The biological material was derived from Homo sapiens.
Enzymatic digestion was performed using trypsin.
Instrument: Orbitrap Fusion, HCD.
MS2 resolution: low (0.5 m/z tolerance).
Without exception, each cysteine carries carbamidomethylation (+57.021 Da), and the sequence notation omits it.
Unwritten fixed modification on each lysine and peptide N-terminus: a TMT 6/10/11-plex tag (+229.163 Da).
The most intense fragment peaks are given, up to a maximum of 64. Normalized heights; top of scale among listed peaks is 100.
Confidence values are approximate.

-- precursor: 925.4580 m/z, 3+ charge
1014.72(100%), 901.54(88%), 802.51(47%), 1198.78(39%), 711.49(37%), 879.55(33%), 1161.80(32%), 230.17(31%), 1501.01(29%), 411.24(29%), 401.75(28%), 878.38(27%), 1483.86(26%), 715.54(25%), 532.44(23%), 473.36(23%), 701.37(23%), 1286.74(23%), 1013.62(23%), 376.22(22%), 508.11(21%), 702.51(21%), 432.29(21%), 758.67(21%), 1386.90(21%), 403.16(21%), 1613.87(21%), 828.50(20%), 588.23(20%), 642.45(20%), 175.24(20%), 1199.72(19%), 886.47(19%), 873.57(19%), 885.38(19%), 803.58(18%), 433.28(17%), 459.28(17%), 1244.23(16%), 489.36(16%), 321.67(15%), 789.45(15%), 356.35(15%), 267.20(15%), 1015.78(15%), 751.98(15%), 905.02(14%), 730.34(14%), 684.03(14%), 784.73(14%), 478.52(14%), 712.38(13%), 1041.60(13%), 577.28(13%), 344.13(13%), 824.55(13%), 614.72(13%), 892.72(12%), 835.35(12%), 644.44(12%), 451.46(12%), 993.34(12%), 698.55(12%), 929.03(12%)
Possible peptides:
1) SDPLCVLFLNTSGQQW(+3.99)YEVER (85%)
Molecular formula: C120[13C]4H189N30[15N]O39S
Mass error: -2.3 ppm
Share of listed intensity explained: 41%
Source protein: Copine-3 (CPNE3, O75131)
Protein's organism: Homo sapiens
Precursor neutral mass: 2773.352 Da
Residues whose order the peaks leave open: S1-D2, P3-L4, T11-S12, G13-Q14, W16-Y17, V19-E20
Peak assignments: y1 175.24 | y3 403.16 | b2 432.29 | y4 532.44 | b4 642.45 | b5 802.51 | b5 iso1 803.58 | y6 885.38 | b6 901.54 | y7 1013.62 | b7 1014.72 | b7 iso1 1015.78 | b8 1161.80 | y9 1198.78 | y9 iso1 1199.72 | y11 1386.90 | y12 1501.01 | y13 1613.87